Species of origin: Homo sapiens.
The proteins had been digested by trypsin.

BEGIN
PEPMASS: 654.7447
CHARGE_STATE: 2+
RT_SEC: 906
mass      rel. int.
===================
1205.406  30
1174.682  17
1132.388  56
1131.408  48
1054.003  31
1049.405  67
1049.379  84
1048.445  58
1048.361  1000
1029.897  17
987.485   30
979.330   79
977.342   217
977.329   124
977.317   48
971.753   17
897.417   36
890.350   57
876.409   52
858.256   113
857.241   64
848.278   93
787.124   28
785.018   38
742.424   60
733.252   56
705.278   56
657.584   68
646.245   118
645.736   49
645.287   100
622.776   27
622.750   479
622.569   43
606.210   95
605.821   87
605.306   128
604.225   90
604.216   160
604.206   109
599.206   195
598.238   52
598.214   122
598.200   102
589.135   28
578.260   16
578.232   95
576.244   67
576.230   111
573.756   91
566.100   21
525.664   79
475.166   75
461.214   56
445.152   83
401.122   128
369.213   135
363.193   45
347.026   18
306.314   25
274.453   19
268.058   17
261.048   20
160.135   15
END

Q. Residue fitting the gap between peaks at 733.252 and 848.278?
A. Observed 115.026, residue mass 115.027, matched to aspartate (D).

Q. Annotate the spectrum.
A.
ion	m/z
y3	475.166
y4	604.216
y5	733.252
y6	848.278
y7	977.329
y8	1048.361
y9(2+)	598.200
b4	461.214
b5	576.230
b6	705.278
y2-NH3	401.122
precursor-H2O(2+)	645.736
int(AEDE)	445.152

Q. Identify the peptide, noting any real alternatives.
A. {"LM(ox)AEDEEGY(ph)R": "99%"}

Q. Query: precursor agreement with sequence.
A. The theoretical value, m/z 654.7443, yields a relative error of +0.6 ppm.

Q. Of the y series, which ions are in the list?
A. y3, y4, y5, y6, y7, y8 and y9.

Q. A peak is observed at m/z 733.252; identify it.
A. Peak m/z 733.252 -> y5: the last 5 residues (EEGYR), charge 1+.